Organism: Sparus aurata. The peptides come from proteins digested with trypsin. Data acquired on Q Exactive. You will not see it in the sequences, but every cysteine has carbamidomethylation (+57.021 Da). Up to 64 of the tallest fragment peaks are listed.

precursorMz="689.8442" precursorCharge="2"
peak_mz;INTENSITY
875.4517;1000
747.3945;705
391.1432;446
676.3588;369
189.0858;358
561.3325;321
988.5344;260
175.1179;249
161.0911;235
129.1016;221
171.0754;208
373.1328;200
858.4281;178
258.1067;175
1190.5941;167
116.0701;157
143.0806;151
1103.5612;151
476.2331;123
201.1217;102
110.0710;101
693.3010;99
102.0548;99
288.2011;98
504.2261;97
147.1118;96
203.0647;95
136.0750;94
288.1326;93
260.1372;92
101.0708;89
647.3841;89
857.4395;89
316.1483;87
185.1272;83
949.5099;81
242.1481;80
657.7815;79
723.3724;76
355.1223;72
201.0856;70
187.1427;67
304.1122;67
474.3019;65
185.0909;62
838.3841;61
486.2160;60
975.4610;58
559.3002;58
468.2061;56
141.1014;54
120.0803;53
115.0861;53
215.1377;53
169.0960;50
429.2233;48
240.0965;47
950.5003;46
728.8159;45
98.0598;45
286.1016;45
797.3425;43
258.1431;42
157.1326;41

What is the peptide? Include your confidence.
STSDIQADSSVLR [secure]

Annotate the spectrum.
175.1179 (y_1), 288.2011 (y_2), 474.3019 (y_4), 561.3325 (y_5), 676.3588 (y_6), 747.3945 (y_7), 875.4517 (y_8), 988.5344 (y_9), 1103.5612 (y_10), 1190.5941 (y_11), 189.0858 (b_2), 391.1432 (b_4), 504.2261 (b_5), 857.4395 (y_8-H2O), 858.4281 (y_8-NH3), 429.2233 (y_8-H2O²⁺), 171.0754 (b_2-H2O), 258.1067 (b_3-H2O), 373.1328 (b_4-H2O), 486.2160 (b_5-H2O), 161.0911 (a_2), 476.2331 (a_5), 203.0647 (internal SD), 242.1481 (internal IQ), 286.1016 (internal TSD-H2O), 304.1122 (internal TSD), 316.1483 (internal SDI), 101.0708 (imm. Q)